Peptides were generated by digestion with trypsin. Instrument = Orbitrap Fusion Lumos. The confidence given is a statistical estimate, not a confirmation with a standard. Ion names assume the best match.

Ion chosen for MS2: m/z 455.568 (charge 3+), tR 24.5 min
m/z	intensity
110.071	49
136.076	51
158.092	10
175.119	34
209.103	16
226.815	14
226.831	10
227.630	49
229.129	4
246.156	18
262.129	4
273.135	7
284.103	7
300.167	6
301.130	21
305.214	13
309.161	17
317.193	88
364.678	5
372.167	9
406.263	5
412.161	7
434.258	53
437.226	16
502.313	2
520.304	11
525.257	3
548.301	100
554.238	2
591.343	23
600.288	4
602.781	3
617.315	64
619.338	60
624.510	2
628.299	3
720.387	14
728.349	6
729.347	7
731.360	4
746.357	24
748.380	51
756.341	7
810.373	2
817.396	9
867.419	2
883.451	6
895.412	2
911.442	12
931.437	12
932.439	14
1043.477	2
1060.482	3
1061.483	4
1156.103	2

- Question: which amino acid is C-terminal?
  It is arginine (R).

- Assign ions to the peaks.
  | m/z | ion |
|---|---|
| 175.119 | y1 |
| 246.156 | y2 |
| 317.193 | y3 |
| 227.630 | y4²⁺ |
| 617.315 | y5 |
| 309.161 | y5²⁺ |
| 746.357 | y6 |
| 817.396 | y7 |
| 273.135 | y7³⁺ |
| 931.437 | y8 |
| 434.258 | b1 |
| 548.301 | b2 |
| 619.338 | b3 |
| 748.380 | b4 |
| 911.442 | b5 |
| 158.092 | y1-NH3 |
| 229.129 | y2-NH3 |
| 300.167 | y3-NH3 |
| 437.226 | y4-NH3 |
| 600.288 | y5-NH3 |
| 728.349 | y6-H2O |
| 364.678 | y6-H2O²⁺ |
| 731.360 | b4-NH3 |
| 406.263 | a1 |
| 520.304 | a2 |
| 591.343 | a3 |
| 720.387 | a4 |
| 883.451 | a5 |
| 209.103 | int. HA |
| 301.130 | int. YH |
| 372.167 | int. YHA |
| 110.071 | immonium H |
| 136.076 | immonium Y |
| 305.214 | intact tag |
| 932.439 | y8 M+1 |

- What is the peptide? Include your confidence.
  (tmtpro)-ENAEYHAAR
Reliability: near certain, 99%